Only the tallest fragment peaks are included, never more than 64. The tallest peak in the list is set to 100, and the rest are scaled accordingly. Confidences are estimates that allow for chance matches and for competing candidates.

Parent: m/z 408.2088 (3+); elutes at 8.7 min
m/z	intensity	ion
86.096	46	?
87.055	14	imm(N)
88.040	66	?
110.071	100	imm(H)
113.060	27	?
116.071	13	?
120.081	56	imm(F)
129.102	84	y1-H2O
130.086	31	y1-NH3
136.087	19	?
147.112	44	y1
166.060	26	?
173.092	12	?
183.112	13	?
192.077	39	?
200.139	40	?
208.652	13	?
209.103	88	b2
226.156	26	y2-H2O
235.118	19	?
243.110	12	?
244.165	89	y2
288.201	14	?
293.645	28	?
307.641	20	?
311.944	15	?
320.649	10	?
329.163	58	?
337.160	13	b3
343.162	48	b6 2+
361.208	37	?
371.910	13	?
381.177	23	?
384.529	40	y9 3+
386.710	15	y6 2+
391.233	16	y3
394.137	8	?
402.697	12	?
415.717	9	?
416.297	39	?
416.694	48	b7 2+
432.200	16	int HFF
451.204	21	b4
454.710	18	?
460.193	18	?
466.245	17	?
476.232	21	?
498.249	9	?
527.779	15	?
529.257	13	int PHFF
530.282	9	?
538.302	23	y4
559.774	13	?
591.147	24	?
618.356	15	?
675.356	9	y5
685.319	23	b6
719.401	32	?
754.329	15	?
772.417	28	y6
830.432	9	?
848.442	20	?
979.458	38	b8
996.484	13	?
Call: AHQNPHFFPK
Conf.: very strong, 99%
Calculated monoisotopic mass: 1221.6043 Da | Share of listed intensity explained: 50% | From protein: Carbonic anhydrase (cas1, C1L335) | Protein's organism: Sordaria macrospora | Observed mass: 1221.605 Da
Further peaks fit a co-eluting peptide: NLM(ox)ETSDIRK [z=3] - y3 416.297, y5 618.356, y6 719.401, y7 848.442

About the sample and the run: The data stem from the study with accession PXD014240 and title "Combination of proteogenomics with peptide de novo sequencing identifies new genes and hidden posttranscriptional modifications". The sample comes from Sordaria macrospora. The proteins had been digested by trypsin.